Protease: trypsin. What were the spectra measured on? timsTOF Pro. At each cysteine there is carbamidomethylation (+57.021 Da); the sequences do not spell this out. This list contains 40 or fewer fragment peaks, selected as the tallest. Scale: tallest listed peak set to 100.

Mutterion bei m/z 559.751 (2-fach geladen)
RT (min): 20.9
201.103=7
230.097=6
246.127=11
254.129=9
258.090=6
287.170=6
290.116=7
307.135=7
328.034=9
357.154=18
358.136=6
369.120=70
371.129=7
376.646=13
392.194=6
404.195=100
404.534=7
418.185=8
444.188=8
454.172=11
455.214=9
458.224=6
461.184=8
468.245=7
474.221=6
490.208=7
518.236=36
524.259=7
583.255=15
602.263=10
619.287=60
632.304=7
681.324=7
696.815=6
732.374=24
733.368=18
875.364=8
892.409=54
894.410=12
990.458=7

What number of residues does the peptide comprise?
9 residues in total.

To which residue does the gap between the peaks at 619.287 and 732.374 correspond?
The residue matching the gap of 113.087 is leucine or isoleucine (L/I), residue mass 113.084.

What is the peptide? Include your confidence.
EPCLTNPCK
Conf.: very high
Not ruled out: none in contention

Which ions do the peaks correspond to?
{"230.097": "int. PC-CO", "258.090": "int. PC", "290.116": "y2-NH3", "369.120": "b3-H2O", "404.195": "y3", "518.236": "y4", "583.255": "b5-H2O", "602.263": "y5-NH3", "619.287": "y5", "732.374": "y6", "875.364": "y7-NH3", "892.409": "y7"}

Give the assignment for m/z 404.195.
That peak, m/z 404.195, is y3: the last 3 residues (PCK), charge 1+.

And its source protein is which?
Coagulation factor VIIi (f7i, A0A6P6NS66, Carassius auratus), residues 86 to 94 (not unique: other genes encoding it, 3).

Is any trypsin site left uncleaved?
No site was missed.